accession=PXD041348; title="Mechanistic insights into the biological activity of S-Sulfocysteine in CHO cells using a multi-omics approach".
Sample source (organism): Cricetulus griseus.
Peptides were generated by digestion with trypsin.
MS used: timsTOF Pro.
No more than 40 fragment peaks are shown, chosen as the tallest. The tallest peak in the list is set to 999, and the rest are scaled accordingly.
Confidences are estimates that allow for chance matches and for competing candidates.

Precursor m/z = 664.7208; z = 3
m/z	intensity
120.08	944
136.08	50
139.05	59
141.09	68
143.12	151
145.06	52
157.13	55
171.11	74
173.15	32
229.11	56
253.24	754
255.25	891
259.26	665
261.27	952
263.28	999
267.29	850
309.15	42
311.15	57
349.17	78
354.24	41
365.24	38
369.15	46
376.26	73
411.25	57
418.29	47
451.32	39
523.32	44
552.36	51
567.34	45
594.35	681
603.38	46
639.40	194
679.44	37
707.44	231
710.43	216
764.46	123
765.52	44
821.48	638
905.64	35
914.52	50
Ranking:
* [TMTpro]-AFALGGLGSGFASTK[TMTpro] | high
Modifications: a TMTpro tag on the N-terminus and a TMTpro tag on K15
Precursor error: +3.4 ppm
Cleavages seen: 10 of 14
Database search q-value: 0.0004
Precursor neutral mass: 1991.141 Da
Order not fixed by the main ion series: A1-F2, L7-S9, G10-F11
Fragment annotation:
* 120.08 = F immonium
* 451.32 = y1
* 523.32 = b2
* 552.36 = y2
* 594.35 = b3
* 639.40 = y3
* 679.44 = a4
* 707.44 = b4
* 710.43 = y4
* 764.46 = b5
* 821.48 = b6
* 914.52 = y6